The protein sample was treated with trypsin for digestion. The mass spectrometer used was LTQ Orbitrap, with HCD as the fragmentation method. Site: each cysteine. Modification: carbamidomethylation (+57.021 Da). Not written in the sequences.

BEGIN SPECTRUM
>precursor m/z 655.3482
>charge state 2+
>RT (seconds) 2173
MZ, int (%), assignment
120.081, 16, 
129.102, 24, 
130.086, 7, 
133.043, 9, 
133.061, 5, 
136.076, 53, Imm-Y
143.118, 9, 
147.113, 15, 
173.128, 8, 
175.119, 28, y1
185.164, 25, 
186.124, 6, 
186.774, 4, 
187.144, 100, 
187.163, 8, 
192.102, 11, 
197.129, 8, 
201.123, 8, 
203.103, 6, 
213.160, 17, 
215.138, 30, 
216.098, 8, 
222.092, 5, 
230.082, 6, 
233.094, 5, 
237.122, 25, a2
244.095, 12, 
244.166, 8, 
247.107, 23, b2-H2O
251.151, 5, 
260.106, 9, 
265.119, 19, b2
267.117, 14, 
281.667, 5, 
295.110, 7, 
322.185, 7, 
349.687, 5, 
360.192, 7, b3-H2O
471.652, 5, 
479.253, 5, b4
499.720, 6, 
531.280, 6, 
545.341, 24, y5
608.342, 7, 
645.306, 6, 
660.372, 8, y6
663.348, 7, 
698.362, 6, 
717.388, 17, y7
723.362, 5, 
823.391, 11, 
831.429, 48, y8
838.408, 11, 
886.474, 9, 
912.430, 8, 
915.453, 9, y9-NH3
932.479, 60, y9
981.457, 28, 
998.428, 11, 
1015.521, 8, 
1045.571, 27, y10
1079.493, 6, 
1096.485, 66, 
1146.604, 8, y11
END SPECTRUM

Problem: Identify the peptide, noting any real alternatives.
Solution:
- YTLTNGDSGIIR: good

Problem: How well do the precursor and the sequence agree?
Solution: With a calculated m/z of 655.3410, the error comes to +11.0 ppm.

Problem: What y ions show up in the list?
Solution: y1, y5, y6, y7, y8, y9, y10 and y11.

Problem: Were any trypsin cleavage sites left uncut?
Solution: None.